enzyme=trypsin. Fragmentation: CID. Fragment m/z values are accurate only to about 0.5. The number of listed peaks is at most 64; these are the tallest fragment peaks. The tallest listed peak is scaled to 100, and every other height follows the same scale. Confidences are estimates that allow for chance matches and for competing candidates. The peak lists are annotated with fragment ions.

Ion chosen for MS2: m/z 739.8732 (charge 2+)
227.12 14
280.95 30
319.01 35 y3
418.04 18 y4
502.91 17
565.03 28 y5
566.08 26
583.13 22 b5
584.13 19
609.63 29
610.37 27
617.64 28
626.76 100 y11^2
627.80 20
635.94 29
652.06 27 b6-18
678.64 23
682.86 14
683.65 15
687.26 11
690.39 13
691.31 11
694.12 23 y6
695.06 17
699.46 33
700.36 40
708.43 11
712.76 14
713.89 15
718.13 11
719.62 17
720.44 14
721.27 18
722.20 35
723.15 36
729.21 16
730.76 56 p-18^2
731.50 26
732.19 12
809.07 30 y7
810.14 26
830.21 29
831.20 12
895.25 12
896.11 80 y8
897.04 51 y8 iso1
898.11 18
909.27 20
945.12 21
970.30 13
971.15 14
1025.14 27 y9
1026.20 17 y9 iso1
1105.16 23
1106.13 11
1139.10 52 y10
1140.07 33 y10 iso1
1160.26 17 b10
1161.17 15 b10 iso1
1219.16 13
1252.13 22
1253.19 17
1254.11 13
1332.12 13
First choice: LLLNESN[Deamidated]EFVGDK (good)
Chemical formula: C65H103N15O24 | Monoisotopic mass: 1477.7300 Da | Mass error: +1.2 ppm | Intensity explained: 41% | Cleavages seen: 9 of 12 | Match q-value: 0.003